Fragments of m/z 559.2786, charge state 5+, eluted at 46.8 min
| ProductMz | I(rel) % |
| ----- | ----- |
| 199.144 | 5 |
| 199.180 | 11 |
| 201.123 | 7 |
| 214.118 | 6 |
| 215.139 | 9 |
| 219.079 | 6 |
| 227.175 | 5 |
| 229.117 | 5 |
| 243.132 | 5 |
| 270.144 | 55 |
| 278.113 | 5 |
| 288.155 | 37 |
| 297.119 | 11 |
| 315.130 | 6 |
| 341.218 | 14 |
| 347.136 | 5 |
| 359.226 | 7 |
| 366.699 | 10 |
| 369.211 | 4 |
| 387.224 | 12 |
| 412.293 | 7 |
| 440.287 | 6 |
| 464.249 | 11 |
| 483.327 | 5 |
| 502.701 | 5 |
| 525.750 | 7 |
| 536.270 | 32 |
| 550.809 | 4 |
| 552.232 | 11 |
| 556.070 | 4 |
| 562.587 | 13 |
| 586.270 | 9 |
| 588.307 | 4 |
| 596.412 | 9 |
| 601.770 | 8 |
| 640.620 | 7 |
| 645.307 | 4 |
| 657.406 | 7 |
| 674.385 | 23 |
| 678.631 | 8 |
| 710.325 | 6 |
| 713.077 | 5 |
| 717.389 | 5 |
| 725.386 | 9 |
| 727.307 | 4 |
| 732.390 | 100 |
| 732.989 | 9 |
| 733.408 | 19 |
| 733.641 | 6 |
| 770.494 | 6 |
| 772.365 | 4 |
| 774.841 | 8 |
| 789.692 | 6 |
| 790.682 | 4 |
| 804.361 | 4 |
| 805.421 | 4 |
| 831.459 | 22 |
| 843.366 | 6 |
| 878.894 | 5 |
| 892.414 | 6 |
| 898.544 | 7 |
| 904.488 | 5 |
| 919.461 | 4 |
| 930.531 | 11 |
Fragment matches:
525.750 y_9++
710.325 y_12++
774.841 y_13++
843.366 y_14++
562.587 y_14+++
878.894 y_15++
586.270 y_15+++
640.620 y_16+++
678.631 y_17+++
732.989 y_18+++
789.692 y_20+++
483.327 b_5
596.412 b_6
Sequence: KAIIGLYNYAHEMTHGASDREYPR
Est. probability: 0.90
Other candidates: none found
Modifications: none | Precursor mass error: +2.4 ppm | Cleavages seen: 10 of 23 | Observed mass: 2791.357 Da
Likely interfering peptide: STVVPVPYEK, charge 2, m/z 559.81; its peaks: b_3 288.155, b_4 387.224, y_4 536.270, y_6 732.390, y_7 831.459, y_8 930.531

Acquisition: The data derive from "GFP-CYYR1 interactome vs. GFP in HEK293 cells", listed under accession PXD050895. The sample under study is from Homo sapiens. Conditions of this sample: strain: HEK293; material: cell lysate; extract: GFP-Trap affinity pull-down. Digest: trypsin. MS2 spectra: HCD, acquired on Q Exactive HF-X.